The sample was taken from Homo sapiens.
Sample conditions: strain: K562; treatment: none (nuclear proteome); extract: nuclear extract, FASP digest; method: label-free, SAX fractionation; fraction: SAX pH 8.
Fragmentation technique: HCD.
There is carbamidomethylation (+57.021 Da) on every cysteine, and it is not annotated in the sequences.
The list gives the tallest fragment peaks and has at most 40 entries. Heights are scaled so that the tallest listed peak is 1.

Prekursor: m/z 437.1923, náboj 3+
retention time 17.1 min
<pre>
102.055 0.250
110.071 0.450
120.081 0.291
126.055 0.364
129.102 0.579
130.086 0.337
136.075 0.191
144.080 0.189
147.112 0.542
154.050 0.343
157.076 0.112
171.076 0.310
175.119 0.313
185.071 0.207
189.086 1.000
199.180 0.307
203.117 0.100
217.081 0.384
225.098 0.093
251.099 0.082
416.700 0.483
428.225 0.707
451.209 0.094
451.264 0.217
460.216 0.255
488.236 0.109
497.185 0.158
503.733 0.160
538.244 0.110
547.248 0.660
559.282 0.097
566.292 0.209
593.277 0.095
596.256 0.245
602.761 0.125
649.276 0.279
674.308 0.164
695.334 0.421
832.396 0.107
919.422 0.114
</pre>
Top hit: SESSSHEDYIR
Confidence: 99%
Runners-up: n/a
Theoretical neutral mass: 1308.5582 Da | Mass error: -2.4 ppm | Protein match: Biliverdin reductase A (BLVRA, P53004) | Protein positions: 75-85 | Organism: Homo sapiens | Order taken from the database: S1-E2, Y9-I10
Marked peaks:
175.119,y1
451.264,y3
566.292,y4
695.334,y5
832.396,y6
416.700,y6++
919.422,y7
460.216,y7++
503.733,y8++
547.248,y9++
217.081,b2
451.209,y7-H2O++
538.244,y9-H2O++
602.761,y10-H2O++
189.086,a2
225.098,internal-SH
102.055,immonium E
110.071,immonium H
136.075,immonium Y